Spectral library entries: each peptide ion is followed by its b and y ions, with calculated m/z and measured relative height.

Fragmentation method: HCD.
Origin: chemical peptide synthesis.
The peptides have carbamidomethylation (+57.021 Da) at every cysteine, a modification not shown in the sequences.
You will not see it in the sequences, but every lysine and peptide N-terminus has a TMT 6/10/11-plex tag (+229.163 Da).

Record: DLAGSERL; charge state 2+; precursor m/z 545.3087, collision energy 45
```text
132.1019 (10.00) <y_1+>
288.2030 (34.01) <y_2+>
345.1971 (100.00) <b_1+>
417.2456 (3.00) <y_3+>
458.2812 (42.99) <b_2+>
479.7614 (12.00) <b_7++>
504.2776 (2.00) <y_4+>
529.3184 (33.01) <b_3+>
561.2991 (5.00) <y_5+>
586.3398 (36.01) <b_4+>
632.3362 (42.99) <y_6+>
673.3718 (23.00) <b_5+>
745.4203 (29.00) <y_7+>
802.4144 (12.00) <b_6+>
```

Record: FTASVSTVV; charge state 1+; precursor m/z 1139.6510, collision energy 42
```text
377.2386 (99.02) <b_1+>
478.2863 (100.00) <b_2+>
549.3234 (85.01) <b_3+>
636.3555 (93.99) <b_4+>
735.4238 (18.01) <b_5+>
822.4559 (12.00) <b_6+>
```

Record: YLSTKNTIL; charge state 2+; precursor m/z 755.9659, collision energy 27
```text
393.2336 (18.01) <b_1+>
506.3176 (12.00) <b_2+>
526.3312 (9.00) <b_5++>
583.3527 (11.00) <b_6++>
593.3496 (4.00) <b_3+>
633.8765 (46.00) <b_7++>
690.4186 (100.00) <b_8++>
694.3973 (2.00) <b_4+>
817.5345 (2.00) <y_5+>
918.5822 (2.00) <y_6+>
1005.6142 (6.00) <y_7+>
1118.6982 (6.00) <y_8+>
```

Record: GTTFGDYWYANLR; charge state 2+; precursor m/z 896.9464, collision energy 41
```text
175.1190 (54.00) <y_1+>
287.1917 (20.00) <b_1+>
288.2030 (13.00) <y_2+>
388.2393 (20.00) <b_2+>
402.2459 (7.00) <y_3+>
473.2831 (11.00) <y_4+>
489.2870 (20.00) <b_3+>
636.3555 (18.99) <b_4+>
693.3769 (9.00) <b_5+>
808.4039 (100.00) <b_6+>
822.4257 (8.00) <y_6+>
971.4672 (42.99) <b_7+>
985.4890 (52.00) <y_7+>
1100.5160 (3.00) <y_8+>
1157.5465 (18.01) <b_8+>
1304.6058 (4.00) <y_10+>
1320.6099 (2.00) <b_9+>
1405.6536 (2.00) <y_11+>
```

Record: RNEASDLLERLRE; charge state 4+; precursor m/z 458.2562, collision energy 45
```text
148.0604 (2.00) <y_1+>
193.6393 (5.00) <b_1++>
250.6608 (3.00) <b_2++>
287.1770 (6.00) <y_4++>
304.1616 (4.00) <y_2+>
315.1821 (12.00) <b_3++>
350.7006 (5.00) <b_4++>
386.2713 (2.00) <b_1+>
394.2166 (8.00) <b_5++>
408.2403 (2.00) <y_6++>
417.2456 (7.00) <y_3+>
451.7301 (100.00) <b_6++>
464.7823 (14.00) <y_7++>
471.9264 (2.00) <b_10+++>
508.2721 (6.00) <b_7++>
509.6211 (1.00) <b_11+++>
522.2958 (3.00) <y_8++>
564.8141 (2.00) <b_8++>
565.8118 (6.00) <y_9++>
601.3304 (3.00) <y_10++>
629.3568 (2.00) <b_3+>
722.8732 (1.00) <y_12++>
902.4529 (5.00) <b_6+>
1015.5370 (1.00) <b_7+>
```

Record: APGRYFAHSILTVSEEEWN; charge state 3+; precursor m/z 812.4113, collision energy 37
```text
133.0608 (24.41) <y_1+>
301.2073 (36.04) <b_1+>
319.1401 (30.22) <y_2+>
461.2608 (2.33) <b_6++>
496.7794 (5.81) <b_7++>
565.3088 (36.04) <b_8++>
608.8249 (93.02) <b_9++>
665.3669 (89.55) <b_10++>
721.9089 (100.00) <b_11++>
772.4328 (67.43) <b_12++>
821.9670 (24.41) <b_13++>
865.4830 (23.25) <b_14++>
921.5144 (19.76) <b_6+>
930.0043 (22.09) <b_15++>
992.5515 (5.81) <b_7+>
994.5256 (30.22) <b_16++>
1059.0469 (24.41) <b_17++>
1129.6105 (4.65) <b_8+>
```

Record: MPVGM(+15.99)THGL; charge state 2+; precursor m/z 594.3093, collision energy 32
```text
132.1019 (1.00) <y_1+>
189.1234 (5.00) <y_2+>
326.1823 (100.00) <y_3+>
361.2107 (97.02) <b_1+>
414.2076 (3.00) <y_8++>
427.2299 (25.00) <y_4+>
458.2635 (4.00) <b_2+>
500.2513 (85.01) <b_7++>
528.7620 (83.98) <b_8++>
557.3318 (32.01) <b_3+>
574.2654 (3.00) <y_5+>
614.3533 (31.01) <b_4+>
631.2868 (11.00) <y_6+>
730.3552 (2.00) <y_7+>
761.3887 (36.01) <b_5+>
827.4080 (29.00) <y_8+>
862.4364 (56.98) <b_6+>
```

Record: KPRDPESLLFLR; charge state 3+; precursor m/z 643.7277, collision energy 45
```text
175.1190 (100.00) <y_1+>
288.2030 (8.00) <y_2+>
294.2177 (13.00) <b_1++>
420.7946 (8.00) <b_3++>
435.2714 (6.00) <y_3+>
478.3081 (32.01) <b_4++>
548.3555 (6.00) <y_4+>
587.4281 (25.00) <b_1+>
591.3558 (12.00) <b_6++>
634.8718 (24.00) <b_7++>
661.4396 (4.00) <y_5+>
671.8775 (5.00) <y_11++>
691.4138 (22.00) <b_8++>
747.9559 (8.00) <b_9++>
748.4716 (20.00) <y_6+>
877.5142 (6.00) <y_7+>
878.0321 (6.00) <b_11++>
955.6089 (5.00) <b_4+>
974.5670 (85.01) <y_8+>
1089.5939 (5.00) <y_9+>
```

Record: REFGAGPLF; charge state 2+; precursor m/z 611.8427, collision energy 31
```text
166.0863 (10.00) <y_1+>
279.1703 (4.00) <y_2+>
360.2055 (2.00) <b_4++>
376.2231 (10.00) <y_3+>
386.2713 (3.00) <b_1+>
395.7241 (5.00) <b_5++>
424.2348 (30.00) <b_6++>
433.2445 (6.00) <y_4+>
472.7612 (100.00) <b_7++>
515.3139 (91.99) <b_2+>
529.3032 (85.01) <b_8++>
561.3031 (2.00) <y_6+>
662.3823 (3.00) <b_3+>
708.3715 (2.00) <y_7+>
719.4038 (5.00) <b_4+>
790.4409 (13.00) <b_5+>
847.4623 (50.98) <b_6+>
944.5151 (1.00) <b_7+>
1057.5992 (9.00) <b_8+>
```

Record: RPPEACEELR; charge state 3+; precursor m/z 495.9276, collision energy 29
```text
175.1190 (25.00) <y_1+>
288.2030 (25.00) <y_2+>
355.2133 (16.66) <b_4++>
417.2456 (8.33) <y_3+>
535.2686 (25.00) <b_7++>
550.7557 (8.33) <y_9++>
599.7899 (100.00) <b_8++>
656.3318 (41.67) <b_9++>
706.3188 (16.66) <y_5+>
777.3560 (16.66) <y_6+>
```

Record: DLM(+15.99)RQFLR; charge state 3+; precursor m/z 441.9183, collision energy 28
```text
175.1190 (43.99) <y_1+>
282.1686 (1.00) <y_4++>
288.2030 (9.00) <y_2+>
345.1971 (52.00) <b_1+>
360.2192 (7.00) <y_5++>
381.2125 (5.00) <b_4++>
435.2714 (20.00) <y_3+>
445.2418 (7.00) <b_5++>
458.2812 (100.00) <b_2+>
490.2789 (8.00) <y_7++>
518.7760 (9.00) <b_6++>
563.3300 (25.00) <y_4+>
575.3181 (4.00) <b_7++>
605.3166 (2.00) <b_3+>
```

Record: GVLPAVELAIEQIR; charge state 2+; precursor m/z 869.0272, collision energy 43
```text
175.1190 (29.00) <y_1+>
287.1917 (64.99) <b_1+>
288.2030 (8.00) <y_2+>
386.2601 (100.00) <b_2+>
416.2616 (20.00) <y_3+>
499.3441 (49.00) <b_3+>
545.3042 (5.00) <y_4+>
596.3969 (2.00) <b_4+>
658.3882 (5.00) <y_5+>
667.4340 (25.00) <b_5+>
729.4254 (7.00) <y_6+>
766.5024 (12.00) <b_6+>
842.5094 (16.00) <y_7+>
895.5450 (23.00) <b_7+>
971.5520 (6.00) <y_8+>
1008.6291 (5.00) <b_8+>
1070.6205 (4.00) <y_9+>
1079.6663 (5.00) <b_9+>
1141.6576 (6.00) <y_10+>
1238.7103 (38.99) <y_11+>
1351.7944 (9.00) <y_12+>
1450.8628 (2.00) <y_13+>
```

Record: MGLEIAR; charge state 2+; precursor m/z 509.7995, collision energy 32
```text
175.1190 (70.02) <y_1+>
246.1561 (4.00) <y_2+>
359.2401 (34.01) <y_3+>
361.2107 (14.00) <b_1+>
418.2321 (8.00) <b_2+>
488.2827 (5.00) <y_4+>
531.3162 (18.99) <b_3+>
601.3668 (2.00) <y_5+>
658.3882 (29.00) <y_6+>
660.3588 (100.00) <b_4+>
773.4429 (49.00) <b_5+>
844.4800 (37.99) <b_6+>
```